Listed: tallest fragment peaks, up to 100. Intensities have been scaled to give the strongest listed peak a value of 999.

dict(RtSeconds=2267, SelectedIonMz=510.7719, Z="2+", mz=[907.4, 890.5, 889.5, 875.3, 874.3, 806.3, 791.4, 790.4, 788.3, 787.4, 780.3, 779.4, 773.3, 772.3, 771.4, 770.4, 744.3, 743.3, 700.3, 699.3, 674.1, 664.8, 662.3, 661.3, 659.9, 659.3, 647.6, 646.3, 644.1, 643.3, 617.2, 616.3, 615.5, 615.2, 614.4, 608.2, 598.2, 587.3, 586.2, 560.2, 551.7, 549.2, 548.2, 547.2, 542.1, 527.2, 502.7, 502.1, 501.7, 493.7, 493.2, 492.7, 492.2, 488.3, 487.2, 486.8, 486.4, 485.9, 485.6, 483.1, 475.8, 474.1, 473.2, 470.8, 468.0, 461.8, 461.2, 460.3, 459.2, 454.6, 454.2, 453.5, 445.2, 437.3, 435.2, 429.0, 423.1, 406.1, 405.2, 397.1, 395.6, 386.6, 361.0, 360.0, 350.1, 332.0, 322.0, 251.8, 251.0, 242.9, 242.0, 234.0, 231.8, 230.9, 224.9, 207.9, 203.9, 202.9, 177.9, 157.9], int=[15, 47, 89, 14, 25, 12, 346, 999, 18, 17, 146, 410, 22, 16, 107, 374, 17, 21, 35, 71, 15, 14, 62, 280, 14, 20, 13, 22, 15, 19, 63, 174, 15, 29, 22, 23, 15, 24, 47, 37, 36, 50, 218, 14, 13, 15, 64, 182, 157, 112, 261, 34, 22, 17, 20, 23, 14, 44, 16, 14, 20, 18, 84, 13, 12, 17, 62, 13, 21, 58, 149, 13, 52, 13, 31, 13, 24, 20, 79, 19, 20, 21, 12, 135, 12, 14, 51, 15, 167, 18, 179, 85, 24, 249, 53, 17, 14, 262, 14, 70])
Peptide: MVELSNISK
Estimated confidence: firm, 99%
Mods: none
Theoretical neutral mass: 1019.5321 Da
Explained intensity: 52%
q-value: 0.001
Measured neutral mass: 1019.529 Da
Order taken from the database: N6-I7
Ion assignments: {"y2 +SK": 234.0, "y4 +NI": 461.2, "y5 +S": 548.2, "y6 +L": 661.3, "y7 +E": 790.4, "y8 +V": 889.5, "b3 +MVE": 360.0, "b4 +L": 473.2, "b5 +S": 560.2, "b8 +NIS": 874.3, "y7-17": 773.3, "b7-17": 770.4, "a2": 202.9, "b2 or y4(2+)": 230.9, "precursor-18(2+)": 501.7, "b3 13C": 361.0, "b4 13C": 474.1, "y5 13C": 549.2, "y6 13C": 662.3, "b7-17 13C": 771.4, "y7 13C": 791.4, "b8 13C": 875.3, "y8 13C": 890.5}

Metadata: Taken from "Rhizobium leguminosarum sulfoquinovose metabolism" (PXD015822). Sample from Rhizobium cf. leguminosarum. The sample: material: whole cell lysate; treatment: sulfoquinovose. Enzyme: trypsin. Data were collected with CID fragmentation on LTQ Orbitrap Elite. Fragment tolerance: 0.5 m/z.